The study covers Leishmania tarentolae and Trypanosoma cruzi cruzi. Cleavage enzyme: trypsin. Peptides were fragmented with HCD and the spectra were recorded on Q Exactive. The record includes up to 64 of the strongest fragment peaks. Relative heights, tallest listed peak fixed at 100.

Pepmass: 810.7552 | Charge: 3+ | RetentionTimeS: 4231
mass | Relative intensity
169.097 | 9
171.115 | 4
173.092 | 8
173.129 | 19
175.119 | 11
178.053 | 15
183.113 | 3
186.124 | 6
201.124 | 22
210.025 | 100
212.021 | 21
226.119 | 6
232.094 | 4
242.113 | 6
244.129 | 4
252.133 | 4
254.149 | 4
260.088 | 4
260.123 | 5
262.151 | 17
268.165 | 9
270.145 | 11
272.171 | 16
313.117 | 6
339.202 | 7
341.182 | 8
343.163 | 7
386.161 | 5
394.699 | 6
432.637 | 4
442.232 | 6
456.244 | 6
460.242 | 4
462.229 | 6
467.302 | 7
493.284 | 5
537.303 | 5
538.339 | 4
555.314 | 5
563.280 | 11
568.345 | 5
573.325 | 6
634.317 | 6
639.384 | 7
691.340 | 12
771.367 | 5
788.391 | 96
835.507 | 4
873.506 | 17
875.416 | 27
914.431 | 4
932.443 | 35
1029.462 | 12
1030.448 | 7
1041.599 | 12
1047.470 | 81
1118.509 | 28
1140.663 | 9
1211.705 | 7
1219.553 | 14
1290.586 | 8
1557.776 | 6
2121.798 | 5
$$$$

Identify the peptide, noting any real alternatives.
VTSATLTKAPAVATAN(deam)GSPGATAESR
Match probability: 99%

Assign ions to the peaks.
788.391  y8
1047.470  y11
932.443  y10
1118.509  y12
875.416  y9
201.124  b2
173.129  a2
873.506  b9
262.151  y2
1219.553  y13
1041.599  b11
1029.462  y11-H2O
691.340  y7
270.145  b3-H2O
175.119  y1
563.280  y5
268.165  internal-PAV
169.097  internal-AP
1140.663  b12
341.182  b4-H2O
173.092  internal-AT
1290.586  y14
1030.448  y11-NH3
339.202  internal-APAV
1211.705  b13
573.325  b6
442.232  b5-H2O
242.113  internal-GSP
394.699  y8++
462.229  y4
226.119  internal-PGA
634.317  y6
555.314  b6-H2O
771.367  y8-NH3
260.123  internal-TSA
260.088  internal-N(deam)GS
914.431  y10-H2O
460.242  b5
171.115  internal-AV
244.129  internal-ATA
183.113  b2-H2O

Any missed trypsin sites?
Missed sites: 1, after K8.

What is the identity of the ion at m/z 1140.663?
The ion observed at m/z 1140.663 is b12. It represents the first 12 residues (VTSATLTKAPAV), charge 1+.

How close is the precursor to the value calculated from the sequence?
Calculated m/z: 810.7539; error: +1.6 ppm.